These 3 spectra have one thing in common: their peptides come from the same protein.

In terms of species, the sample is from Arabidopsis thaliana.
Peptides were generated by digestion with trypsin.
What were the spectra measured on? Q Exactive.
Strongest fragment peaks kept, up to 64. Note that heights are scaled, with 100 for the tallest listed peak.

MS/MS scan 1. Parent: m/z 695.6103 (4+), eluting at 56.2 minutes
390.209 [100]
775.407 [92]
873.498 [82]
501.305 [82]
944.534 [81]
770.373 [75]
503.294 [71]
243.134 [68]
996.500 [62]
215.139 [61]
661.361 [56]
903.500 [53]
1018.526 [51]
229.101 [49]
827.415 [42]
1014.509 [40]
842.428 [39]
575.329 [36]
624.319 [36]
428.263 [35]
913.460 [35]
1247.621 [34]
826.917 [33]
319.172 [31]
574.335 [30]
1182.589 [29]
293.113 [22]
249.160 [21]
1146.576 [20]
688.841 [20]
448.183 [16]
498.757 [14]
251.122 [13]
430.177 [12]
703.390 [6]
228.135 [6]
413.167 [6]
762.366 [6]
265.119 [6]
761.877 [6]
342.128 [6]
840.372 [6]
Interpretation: SSVKVPEDATLLYETQDKNSAIAGSR (confidence 0.99)
Fragment matches:
internal-TL 215.139
internal-YE-CO 265.119
internal-YE 293.113
y_3 319.172
internal-PED 342.128
y_4 390.209
internal-PEDA 413.167
b_10-H2O++ 498.757
b_5 501.305
y_5 503.294
y_6 574.335
y_12++ 624.319
y_7 661.361
y_13++ 688.841
y_14++ 770.373
y_8 775.407
y_15++ 826.917
y_15++ isotope 827.415
b_8 842.428
y_9 903.500
b_9 913.460
b_10-H2O 996.500
b_10 1014.509
y_10 1018.526
y_11 1146.576
y_12 1247.621

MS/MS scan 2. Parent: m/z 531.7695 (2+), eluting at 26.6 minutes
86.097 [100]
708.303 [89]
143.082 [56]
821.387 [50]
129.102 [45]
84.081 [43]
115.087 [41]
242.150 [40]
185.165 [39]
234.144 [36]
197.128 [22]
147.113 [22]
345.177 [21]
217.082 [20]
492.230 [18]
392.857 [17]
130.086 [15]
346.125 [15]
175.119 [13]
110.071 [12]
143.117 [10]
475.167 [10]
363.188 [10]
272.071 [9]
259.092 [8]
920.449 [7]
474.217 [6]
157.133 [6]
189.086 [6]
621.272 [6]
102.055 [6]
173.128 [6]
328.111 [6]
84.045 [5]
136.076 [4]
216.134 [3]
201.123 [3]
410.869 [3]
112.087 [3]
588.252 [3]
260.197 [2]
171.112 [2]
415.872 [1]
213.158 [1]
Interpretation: AAVISEEESK (confidence 0.99)
Fragment matches:
imm. E-H2O 84.045
imm. K-NH3 84.081
imm. L/I 86.097
imm. E 102.055
a_2 115.087
y_1-H2O 129.102
y_1-NH3 130.086
b_2 143.082
internal-AV-CO 143.117
y_1 147.113
internal-AV 171.112
internal-IS-CO 173.128
internal-VI-CO 185.165
internal-SE-CO 189.086
internal-IS 201.123
internal-VI 213.158
y_2-H2O 216.134
internal-SE 217.082
y_2 234.144
b_3 242.150
internal-EE 259.092
internal-SEE-H2O 328.111
y_3-H2O 345.177
internal-SEE 346.125
y_3 363.188
y_4-H2O 474.217
internal-SEEE 475.167
y_4 492.230
y_5 621.272
y_6 708.303
y_7 821.387
y_8 920.449

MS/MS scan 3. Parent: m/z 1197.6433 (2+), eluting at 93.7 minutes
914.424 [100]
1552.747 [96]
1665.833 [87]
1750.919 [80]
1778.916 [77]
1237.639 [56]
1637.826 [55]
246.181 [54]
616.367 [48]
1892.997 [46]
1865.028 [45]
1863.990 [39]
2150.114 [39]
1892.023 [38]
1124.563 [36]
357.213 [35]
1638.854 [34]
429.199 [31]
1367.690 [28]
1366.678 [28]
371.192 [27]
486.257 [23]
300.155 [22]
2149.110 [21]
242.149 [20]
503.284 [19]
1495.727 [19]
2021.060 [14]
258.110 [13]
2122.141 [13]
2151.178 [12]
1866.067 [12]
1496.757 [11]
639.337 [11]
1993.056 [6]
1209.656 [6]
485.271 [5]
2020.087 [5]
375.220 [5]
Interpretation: [+42.0106]-GSIEEEARPLIEEGLILQEVK (confidence 0.99)
Fragment matches:
internal-LQ 242.149
y_2 246.181
internal-QE 258.110
b_3 300.155
y_3-H2O 357.213
internal-LQE 371.192
y_3 375.220
b_4 429.199
y_4-H2O 485.271
y_4-NH3 486.257
y_4 503.284
y_5 616.367
internal-PLIEEG 639.337
b_8 914.424
b_10 1124.563
a_11 1209.656
b_11 1237.639
b_12 1366.678
b_12 isotope 1367.690
b_13 1495.727
b_14 1552.747
b_15 1665.833
a_16 1750.919
b_16 1778.916
b_17 1892.023
b_18 2020.087
b_19 2149.110
b_19 isotope 2150.114

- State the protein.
  Protein NRT1/ PTR FAMILY 8.3 (NPF8.3, P46032).

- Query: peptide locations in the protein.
  GSIEEEARPLIEEGLILQEVK (2-22), SSVKVPEDATLLYETQDKNSAIAGSR (277-302), AAVISEEESK (316-325).

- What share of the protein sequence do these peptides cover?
  57 of its 585 residues (10%).